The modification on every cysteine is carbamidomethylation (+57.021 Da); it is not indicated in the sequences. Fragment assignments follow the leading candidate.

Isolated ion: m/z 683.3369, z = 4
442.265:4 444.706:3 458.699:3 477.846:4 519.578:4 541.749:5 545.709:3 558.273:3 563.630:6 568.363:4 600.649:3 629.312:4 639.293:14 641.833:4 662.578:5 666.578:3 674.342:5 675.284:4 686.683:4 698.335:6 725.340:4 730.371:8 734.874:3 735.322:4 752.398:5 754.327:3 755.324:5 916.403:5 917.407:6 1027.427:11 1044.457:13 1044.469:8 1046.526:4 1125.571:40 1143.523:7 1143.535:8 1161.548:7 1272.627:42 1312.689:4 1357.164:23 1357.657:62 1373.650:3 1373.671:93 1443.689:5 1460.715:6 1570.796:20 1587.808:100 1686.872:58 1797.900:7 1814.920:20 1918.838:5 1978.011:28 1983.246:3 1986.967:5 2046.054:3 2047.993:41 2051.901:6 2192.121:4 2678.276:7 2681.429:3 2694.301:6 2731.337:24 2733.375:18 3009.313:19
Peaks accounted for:
int. QVK(+86.04)	442.265
b7++	458.699
b5	639.293
b6-H2O	735.322
y6	752.398
b7	916.403
b8-NH3	1027.427
b8	1044.457
y17++	1046.526
y10	1125.571
b9	1143.523
y11	1272.627
b10	1357.657
y12	1373.671
y13-NH3	1570.796
y13	1587.808
y14	1686.872
y15-NH3	1797.900
y15	1814.920
y16	1978.011
Suggested sequence: EHCIVNYQVK(+86.04)TFSGQTHGFVHR
Chance of being right: 40%
Alternatives: another sequence or form [60%]

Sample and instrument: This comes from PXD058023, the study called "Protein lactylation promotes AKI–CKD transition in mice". Sample: Mus musculus. Sample conditions: material: kidney. The protein sample was treated with trypsin for digestion. Acquisition was done on timsTOF Pro. Note that fragments of known charge are reported as if singly charged.